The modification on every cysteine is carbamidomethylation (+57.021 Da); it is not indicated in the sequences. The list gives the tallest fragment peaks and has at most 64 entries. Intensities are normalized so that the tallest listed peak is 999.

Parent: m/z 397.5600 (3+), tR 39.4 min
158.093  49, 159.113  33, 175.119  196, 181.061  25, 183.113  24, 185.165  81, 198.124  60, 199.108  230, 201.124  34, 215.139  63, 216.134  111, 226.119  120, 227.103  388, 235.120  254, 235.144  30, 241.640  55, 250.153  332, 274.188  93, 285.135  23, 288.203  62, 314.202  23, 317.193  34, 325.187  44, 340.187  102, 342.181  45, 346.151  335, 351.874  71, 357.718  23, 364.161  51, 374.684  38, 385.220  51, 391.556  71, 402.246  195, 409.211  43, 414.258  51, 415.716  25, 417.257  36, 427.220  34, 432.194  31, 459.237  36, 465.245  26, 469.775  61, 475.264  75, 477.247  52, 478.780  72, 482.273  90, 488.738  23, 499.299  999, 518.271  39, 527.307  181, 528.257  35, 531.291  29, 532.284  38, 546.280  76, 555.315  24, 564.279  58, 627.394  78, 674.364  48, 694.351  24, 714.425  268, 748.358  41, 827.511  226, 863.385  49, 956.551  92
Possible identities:
#1 HPELSKPQVR, firm, 99%
Theoretical neutral mass: 1189.6568 Da | Error: +1.2 ppm | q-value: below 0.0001 | Measured neutral mass: 1189.658 Da | Residues whose order the peaks leave open: none
Fragment matches:
m/z 175.119: y1
m/z 274.188: y2
m/z 402.246: y3
m/z 499.299: y4
m/z 250.153: y4^2
m/z 627.394: y5
m/z 314.202: y5^2
m/z 714.425: y6
m/z 357.718: y6^2
m/z 827.511: y7
m/z 414.258: y7^2
m/z 956.551: y8
m/z 478.780: y8^2
m/z 527.307: y9^2
m/z 351.874: y9^3
m/z 235.120: b2
m/z 364.161: b3
m/z 477.247: b4
m/z 564.279: b5
m/z 158.093: y1-17
m/z 385.220: y3-17
m/z 482.273: y4-17
m/z 241.640: y4-17^2
m/z 469.775: y8-18^2
m/z 346.151: b3-18
m/z 674.364: b6-18
m/z 391.556: prec-18^3
m/z 183.113: internal-LS-18
m/z 198.124: internal-PQ-28
m/z 199.108: internal-PE-28
m/z 201.124: internal-LS
m/z 216.134: internal-SK
m/z 226.119: internal-PQ
m/z 227.103: internal-PE
m/z 325.187: internal-PQV
m/z 340.187: internal-PEL
m/z 427.220: internal-PELS
m/z 555.315: internal-PELSK

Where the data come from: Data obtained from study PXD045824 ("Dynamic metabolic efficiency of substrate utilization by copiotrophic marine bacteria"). The study's record names Alteromonas macleodii and Ruegeria pomeroyi DSS-3. Sample details: strain: DSS-3; material: cells; medium: acetate. The digestion used trypsin. Analysis was carried out on Orbitrap Fusion.